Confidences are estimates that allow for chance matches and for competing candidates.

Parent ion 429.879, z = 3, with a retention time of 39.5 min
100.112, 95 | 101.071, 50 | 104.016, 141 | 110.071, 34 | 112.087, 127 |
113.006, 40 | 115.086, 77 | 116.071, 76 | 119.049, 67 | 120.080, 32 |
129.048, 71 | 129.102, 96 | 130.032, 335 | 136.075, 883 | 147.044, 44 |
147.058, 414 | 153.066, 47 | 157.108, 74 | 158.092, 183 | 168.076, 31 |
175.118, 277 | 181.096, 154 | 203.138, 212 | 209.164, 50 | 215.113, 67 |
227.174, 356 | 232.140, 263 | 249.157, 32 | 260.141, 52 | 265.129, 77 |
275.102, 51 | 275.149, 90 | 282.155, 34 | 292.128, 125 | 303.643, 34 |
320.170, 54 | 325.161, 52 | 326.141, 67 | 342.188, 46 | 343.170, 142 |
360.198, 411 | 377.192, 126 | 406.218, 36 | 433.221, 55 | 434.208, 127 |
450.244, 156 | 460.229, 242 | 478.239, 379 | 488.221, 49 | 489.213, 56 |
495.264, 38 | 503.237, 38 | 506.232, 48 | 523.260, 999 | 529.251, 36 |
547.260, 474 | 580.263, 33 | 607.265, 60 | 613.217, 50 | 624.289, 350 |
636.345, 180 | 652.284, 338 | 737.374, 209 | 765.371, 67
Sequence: RYGTC(pam)IYQGR
Confidence in the match: fairly high, 90%
Mods: propionamide on C5; Molecular formula: C55H86N18O16S; Explained intensity: 60%; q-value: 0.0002; Stretches of unproven order: R1-Y2
Annotation:
175.12: y1
232.14: y2
360.20: y3
523.26: y4
636.35: y5
320.17: b2
377.19: b3
478.24: b4
652.28: b5
765.37: b6
157.11: y1-H2O
158.09: y1-NH3
215.11: y2-NH3
342.19: y3-H2O
343.17: y3-NH3
506.23: y4-NH3
460.23: b4-H2O
450.24: a4
624.29: a5
737.37: a6
292.13: int YQ
101.07: Q immonium
112.09: R-NH3 immonium
136.08: Y immonium

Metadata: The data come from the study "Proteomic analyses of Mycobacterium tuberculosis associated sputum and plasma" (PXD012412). Species listed for the study: Mycobacterium tuberculosis and Homo sapiens. Sample details: extract: FASP tryptic digest. The sample was digested using trypsin. Instrument = Q Exactive; fragmentation = HCD.